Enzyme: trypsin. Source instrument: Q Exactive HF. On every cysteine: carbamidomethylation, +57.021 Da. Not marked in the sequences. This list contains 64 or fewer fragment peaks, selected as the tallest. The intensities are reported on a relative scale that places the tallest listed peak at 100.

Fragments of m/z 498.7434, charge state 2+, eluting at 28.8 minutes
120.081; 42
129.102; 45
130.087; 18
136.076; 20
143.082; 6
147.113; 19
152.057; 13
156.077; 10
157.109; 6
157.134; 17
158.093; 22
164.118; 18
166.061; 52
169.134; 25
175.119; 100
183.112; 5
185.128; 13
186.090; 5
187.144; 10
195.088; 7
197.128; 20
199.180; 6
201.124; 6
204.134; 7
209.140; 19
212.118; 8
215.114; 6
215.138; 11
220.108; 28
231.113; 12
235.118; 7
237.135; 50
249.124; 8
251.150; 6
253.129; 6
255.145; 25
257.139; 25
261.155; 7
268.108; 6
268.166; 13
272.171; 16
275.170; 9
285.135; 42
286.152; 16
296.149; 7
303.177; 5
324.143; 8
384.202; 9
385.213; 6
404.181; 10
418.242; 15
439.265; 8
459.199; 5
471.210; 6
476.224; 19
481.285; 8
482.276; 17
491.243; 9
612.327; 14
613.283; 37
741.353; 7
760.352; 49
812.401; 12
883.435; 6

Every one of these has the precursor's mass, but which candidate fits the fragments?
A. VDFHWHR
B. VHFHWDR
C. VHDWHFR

Which one? B, VHFHWDR. Tally of matched b and y ions: 1 for A, 6 for B and 3 for C.

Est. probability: 0.95
Fragment matches:
- 120.08: immonium F
- 157.11: y1-H2O
- 158.09: y1-NH3
- 175.12: y1
- 209.14: a2
- 237.14: b2
- 384.20: b3
- 459.20: y3-NH3
- 471.21: int. FHW
- 476.22: y3
- 613.28: y4
- 760.35: y5